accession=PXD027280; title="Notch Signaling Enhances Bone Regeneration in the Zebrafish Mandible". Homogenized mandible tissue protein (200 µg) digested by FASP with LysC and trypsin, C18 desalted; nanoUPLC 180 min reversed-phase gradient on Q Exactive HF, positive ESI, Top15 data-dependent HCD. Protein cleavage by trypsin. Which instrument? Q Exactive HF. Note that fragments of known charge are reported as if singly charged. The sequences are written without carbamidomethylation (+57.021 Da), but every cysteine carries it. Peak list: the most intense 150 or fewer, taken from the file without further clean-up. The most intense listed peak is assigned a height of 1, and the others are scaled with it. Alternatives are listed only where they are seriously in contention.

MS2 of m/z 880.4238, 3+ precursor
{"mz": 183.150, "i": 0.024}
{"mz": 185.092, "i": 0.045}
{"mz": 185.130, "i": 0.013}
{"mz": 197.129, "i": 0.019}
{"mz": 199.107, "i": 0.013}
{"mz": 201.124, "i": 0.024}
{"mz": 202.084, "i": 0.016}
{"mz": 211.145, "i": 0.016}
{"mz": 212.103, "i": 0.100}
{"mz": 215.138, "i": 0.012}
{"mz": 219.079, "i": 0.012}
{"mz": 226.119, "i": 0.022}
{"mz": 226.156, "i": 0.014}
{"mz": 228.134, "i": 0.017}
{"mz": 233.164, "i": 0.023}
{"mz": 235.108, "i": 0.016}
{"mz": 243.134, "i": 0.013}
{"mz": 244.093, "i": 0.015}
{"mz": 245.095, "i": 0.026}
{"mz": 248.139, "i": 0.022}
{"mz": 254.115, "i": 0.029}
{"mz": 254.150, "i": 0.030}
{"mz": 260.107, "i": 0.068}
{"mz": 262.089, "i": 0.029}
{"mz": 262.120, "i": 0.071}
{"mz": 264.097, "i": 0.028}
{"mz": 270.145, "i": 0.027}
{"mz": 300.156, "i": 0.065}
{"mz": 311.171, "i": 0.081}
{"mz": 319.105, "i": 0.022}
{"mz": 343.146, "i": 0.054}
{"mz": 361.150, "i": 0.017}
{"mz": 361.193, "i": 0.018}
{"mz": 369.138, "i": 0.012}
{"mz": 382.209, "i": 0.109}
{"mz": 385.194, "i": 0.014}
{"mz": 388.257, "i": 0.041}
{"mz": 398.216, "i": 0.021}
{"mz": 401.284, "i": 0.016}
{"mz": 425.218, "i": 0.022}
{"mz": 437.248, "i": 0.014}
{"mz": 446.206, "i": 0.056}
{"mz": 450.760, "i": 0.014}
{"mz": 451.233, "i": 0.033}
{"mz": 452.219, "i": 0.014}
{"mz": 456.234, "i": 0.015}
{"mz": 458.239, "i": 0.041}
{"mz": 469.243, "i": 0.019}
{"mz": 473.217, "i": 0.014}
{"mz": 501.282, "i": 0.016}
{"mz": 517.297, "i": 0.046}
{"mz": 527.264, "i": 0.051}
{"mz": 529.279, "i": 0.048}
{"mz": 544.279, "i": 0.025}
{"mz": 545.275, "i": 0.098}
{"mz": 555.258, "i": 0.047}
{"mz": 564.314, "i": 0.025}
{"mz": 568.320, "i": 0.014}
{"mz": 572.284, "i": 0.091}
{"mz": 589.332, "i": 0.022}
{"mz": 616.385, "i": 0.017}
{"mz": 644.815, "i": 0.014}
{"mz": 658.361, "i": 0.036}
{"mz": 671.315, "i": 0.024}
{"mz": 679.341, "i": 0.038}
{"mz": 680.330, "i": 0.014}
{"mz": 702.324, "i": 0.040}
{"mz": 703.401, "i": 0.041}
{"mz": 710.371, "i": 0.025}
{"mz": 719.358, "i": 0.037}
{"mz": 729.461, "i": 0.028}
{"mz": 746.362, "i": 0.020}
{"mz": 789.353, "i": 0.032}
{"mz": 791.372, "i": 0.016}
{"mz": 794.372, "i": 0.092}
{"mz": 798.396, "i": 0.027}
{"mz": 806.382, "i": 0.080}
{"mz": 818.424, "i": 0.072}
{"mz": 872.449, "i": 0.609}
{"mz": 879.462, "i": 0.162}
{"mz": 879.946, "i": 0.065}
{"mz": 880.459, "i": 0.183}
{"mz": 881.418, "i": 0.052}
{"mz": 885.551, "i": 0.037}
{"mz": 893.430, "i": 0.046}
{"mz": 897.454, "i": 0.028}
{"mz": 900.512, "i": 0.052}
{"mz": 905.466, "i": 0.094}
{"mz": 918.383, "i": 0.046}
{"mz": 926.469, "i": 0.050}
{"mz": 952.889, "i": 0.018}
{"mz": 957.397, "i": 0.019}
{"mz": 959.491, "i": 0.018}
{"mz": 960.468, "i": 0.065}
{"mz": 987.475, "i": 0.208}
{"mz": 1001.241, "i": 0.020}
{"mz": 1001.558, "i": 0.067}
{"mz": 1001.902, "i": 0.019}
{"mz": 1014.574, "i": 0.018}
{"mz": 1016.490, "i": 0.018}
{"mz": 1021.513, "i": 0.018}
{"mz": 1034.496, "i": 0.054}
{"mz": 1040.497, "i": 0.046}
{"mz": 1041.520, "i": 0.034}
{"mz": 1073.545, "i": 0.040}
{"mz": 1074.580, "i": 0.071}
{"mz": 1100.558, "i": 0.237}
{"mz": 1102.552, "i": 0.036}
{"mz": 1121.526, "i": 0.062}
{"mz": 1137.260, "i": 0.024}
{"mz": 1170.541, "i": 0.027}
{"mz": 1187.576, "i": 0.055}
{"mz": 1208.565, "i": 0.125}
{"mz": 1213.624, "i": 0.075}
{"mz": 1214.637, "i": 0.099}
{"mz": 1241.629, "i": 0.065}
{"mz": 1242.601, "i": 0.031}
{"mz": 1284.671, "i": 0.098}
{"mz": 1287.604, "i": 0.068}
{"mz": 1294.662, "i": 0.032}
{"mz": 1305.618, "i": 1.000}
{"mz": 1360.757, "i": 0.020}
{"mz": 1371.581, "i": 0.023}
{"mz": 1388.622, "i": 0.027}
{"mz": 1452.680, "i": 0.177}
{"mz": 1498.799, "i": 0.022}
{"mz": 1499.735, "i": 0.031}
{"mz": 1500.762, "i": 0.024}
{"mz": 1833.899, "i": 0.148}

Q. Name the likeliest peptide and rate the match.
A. {"FNPNVFSPGVQFPSSESDSVELQK": 0.99}

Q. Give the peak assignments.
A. {"1305.618": "y12", "1452.680": "y13", "1833.899": "y17", "1208.565": "y11", "382.209": "internal PGVQ", "545.275": "internal PNVFS", "905.466": "y8", "572.284": "b5", "311.171": "internal PNV", "806.382": "b7", "818.424": "y7", "262.120": "b2", "1287.604": "y12-H2O", "960.468": "b9", "1121.526": "y10", "1187.576": "b11", "1034.496": "y9", "529.279": "internal PGVQF", "555.258": "b5-NH3", "517.297": "y4", "703.401": "y6", "388.257": "y3", "458.239": "internal PNVF", "702.324": "b6-NH3", "719.358": "b6", "1041.520": "b10-H2O", "789.353": "b7-NH3", "254.150": "internal PGV", "1170.541": "b11-NH3", "245.095": "b2-NH3", "425.218": "internal NPNV", "1016.490": "y9-H2O", "473.217": "b4"}

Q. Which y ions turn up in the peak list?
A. y3, y4, y6, y7, y8, y9, y10, y11, y12, y13 and y17.

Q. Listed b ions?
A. b2, b4, b5, b6, b7, b9 and b11.